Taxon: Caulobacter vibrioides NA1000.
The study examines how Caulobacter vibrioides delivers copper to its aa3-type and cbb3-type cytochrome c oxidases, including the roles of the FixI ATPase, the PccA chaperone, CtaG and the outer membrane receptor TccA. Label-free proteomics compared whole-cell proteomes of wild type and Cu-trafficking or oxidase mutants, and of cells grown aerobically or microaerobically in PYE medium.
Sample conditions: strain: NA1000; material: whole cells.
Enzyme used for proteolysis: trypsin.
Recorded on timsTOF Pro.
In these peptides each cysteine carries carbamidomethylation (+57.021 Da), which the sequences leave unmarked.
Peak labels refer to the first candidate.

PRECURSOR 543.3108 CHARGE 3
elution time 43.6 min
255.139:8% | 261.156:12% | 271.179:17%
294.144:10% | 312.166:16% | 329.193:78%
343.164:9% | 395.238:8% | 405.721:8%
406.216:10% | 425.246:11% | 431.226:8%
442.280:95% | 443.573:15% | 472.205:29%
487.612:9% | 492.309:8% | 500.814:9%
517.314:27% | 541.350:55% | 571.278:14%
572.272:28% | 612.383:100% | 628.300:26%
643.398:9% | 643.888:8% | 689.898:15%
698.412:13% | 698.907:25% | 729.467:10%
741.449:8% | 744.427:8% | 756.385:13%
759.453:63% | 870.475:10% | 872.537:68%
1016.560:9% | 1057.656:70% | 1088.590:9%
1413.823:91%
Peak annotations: 329.193 [y3 +GPR]; 442.280 [y4 +L]; 541.350 [y5 +V]; 271.179 [y5++]; 612.383 [y6 +A]; 759.453 [y7 +F]; 872.537 [y8 +L]; 500.814 [y9++ +K]; 1057.656 [y10 +G]; 1413.823 [y13 +EQV]; 472.205 [b4]; 571.278 [b5 +V]; 628.300 [b6 +G]; 756.385 [b7 +K]; 1016.560 [b9 +LF]; 312.166 [y3-NH3]; 425.246 [y4-NH3]; 492.309 [y9-NH3++]; 698.412 [y13-H2O++]; 698.907 [y13-NH3++]
Peptide: DVEQVGKLFAVLGPR (0.98)
PTMs: none
Theoretical neutral mass: 1626.9093 Da
Share of listed intensity explained: 78%
Cleavages seen: 10 of 14
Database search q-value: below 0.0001
Protein: Large ribosomal subunit protein bL17 (rplQ, B8H4G0)
Precursor neutral mass: 1626.911 Da
Residues whose order the peaks leave open: D1-V2, E3-Q4, G13-R15